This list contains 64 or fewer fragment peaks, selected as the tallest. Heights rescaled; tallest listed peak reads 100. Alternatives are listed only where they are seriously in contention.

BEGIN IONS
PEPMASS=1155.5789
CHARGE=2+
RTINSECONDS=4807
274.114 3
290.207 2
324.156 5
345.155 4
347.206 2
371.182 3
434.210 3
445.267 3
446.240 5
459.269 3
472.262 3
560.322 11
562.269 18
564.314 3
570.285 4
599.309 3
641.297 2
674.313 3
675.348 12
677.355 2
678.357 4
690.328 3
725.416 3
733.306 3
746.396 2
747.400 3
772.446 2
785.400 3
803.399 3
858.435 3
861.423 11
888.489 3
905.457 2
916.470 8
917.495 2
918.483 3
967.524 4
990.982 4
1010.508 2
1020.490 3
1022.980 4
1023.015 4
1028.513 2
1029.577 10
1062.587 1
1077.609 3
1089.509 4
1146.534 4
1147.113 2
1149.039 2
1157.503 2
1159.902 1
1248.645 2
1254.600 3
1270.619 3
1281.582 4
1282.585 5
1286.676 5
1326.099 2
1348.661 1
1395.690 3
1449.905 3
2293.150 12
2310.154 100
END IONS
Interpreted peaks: {"459.27": "y4", "560.32": "y5", "746.40": "y6", "861.42": "y7", "1281.58": "y10", "641.30": "y10^2", "562.27": "b6", "675.35": "b7", "803.40": "b8", "1029.58": "b10", "1286.68": "b12", "345.16": "b4-H2O", "785.40": "b8-H2O", "2310.15": "precursor", "1282.59": "y10+i"}
First choice: GFSAQAIQLLQEYDWTGNIR, 0.90
Mods: none
Chemical formula: C104H156N28O32
Mass error: -0.3 ppm
Bonds covered: 9 of 19
Source protein: DNA-binding transcriptional response regulator, NtrC family, contains REC, AAA-type ATPase, and a Fis-type DNA-binding domains (SAMN05444388_102628, A0A1M5JPQ4)
Taxon: Flavobacterium johnsoniae
Neutral mass: 2309.143 Da

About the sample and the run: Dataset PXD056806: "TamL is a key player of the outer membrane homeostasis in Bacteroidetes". The sample analysed here came from Flavobacterium johnsoniae. The sample: medium: CYE medium. Proteolysis: trypsin. Instrument: timsTOF Pro.